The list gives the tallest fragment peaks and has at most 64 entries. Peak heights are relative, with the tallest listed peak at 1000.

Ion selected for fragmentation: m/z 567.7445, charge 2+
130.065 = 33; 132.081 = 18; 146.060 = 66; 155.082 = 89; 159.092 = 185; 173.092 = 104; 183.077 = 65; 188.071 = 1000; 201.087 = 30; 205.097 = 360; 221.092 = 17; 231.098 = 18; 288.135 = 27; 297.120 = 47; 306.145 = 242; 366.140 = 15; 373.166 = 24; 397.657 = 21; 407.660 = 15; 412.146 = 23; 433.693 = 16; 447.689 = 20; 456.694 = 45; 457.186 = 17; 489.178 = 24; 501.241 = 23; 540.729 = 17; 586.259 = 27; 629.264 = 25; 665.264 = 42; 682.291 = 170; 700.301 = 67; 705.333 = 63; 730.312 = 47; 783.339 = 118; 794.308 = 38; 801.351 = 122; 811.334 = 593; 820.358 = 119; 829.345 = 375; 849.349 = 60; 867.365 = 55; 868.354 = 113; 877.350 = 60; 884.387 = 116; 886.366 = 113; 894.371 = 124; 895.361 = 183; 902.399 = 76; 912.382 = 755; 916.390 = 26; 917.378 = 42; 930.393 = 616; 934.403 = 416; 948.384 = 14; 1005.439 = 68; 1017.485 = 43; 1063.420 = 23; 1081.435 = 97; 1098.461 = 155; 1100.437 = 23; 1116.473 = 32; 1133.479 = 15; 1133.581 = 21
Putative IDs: {"EANDRNETW": "confident"}
PTMs: none | Molecular formula: C46H67N15O19 | Precursor error: +0.6 ppm | Share of listed intensity explained: 62% | Bond coverage: 8 of 8 | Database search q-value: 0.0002 | From protein: DNA dC->dU-editing enzyme APOBEC-3C (APOBEC3C, Q9NRW3) | Location: 26-34 | Species: Homo sapiens | Neutral mass: 1133.474 Da | Order not fixed by the main ion series: none
Assignments: 912.382 (b8-H2O), 930.393 (b8), 811.334 (b7-H2O), 934.403 (y7), 829.345 (b7), 205.097 (y1), 306.145 (y2), 159.092 (W immonium), 682.291 (b6-H2O), 801.351 (a7), 820.358 (y6), 173.092 (a2), 902.399 (a8), 1005.439 (y8), 700.301 (b6), 183.077 (b2-H2O), 705.333 (y5), 297.120 (b3-H2O), 456.694 (b8-H2O^2), 917.378 (y7-NH3), 201.087 (b2), 586.259 (b5), 288.135 (y2-H2O), 916.390 (y7-H2O), 412.146 (b4-H2O), 501.241 (int(RNET)), 231.098 (int(ET)), 457.186 (b8-NH3^2)

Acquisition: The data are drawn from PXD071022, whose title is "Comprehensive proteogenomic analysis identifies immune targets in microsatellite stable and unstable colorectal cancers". Species of origin: Homo sapiens. The sample: material: primary tumor tissue (large intestine); clinical group: colorectal adenocarcinoma; extract: HLA class I peptides (W6/32 immunoprecipitation). These are peptides measured without any protease digest. Instrument: Orbitrap Ascend.